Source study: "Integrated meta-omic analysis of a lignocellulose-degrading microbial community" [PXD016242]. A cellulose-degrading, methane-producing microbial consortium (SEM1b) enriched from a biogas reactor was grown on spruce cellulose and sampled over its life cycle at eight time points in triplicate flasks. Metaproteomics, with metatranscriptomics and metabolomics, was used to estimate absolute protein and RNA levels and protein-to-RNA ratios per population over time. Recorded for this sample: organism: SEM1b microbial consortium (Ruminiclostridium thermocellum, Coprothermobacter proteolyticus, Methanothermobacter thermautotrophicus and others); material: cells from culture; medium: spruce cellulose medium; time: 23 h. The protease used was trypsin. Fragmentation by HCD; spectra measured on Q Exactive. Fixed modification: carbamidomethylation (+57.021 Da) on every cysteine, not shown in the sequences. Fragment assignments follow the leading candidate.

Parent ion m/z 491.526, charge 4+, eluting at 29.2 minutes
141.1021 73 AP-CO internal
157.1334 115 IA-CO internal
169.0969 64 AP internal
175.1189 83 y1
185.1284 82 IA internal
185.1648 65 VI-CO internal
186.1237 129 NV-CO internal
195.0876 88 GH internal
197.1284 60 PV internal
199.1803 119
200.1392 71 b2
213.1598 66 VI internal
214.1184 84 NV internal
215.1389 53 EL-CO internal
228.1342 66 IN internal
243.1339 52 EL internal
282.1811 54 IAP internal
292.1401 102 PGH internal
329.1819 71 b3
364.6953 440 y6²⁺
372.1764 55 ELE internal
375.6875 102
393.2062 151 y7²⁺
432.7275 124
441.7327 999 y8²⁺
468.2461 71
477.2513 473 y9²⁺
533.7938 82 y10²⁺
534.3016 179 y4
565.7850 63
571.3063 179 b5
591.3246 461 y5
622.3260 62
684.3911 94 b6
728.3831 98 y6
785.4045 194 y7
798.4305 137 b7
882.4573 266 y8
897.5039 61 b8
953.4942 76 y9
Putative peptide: AKELEINVIAPGHGPVYR
Match confidence: very strong, 99%
Modifications: none | Bond coverage: 13 of 17 | Neutral mass: 1962.075 Da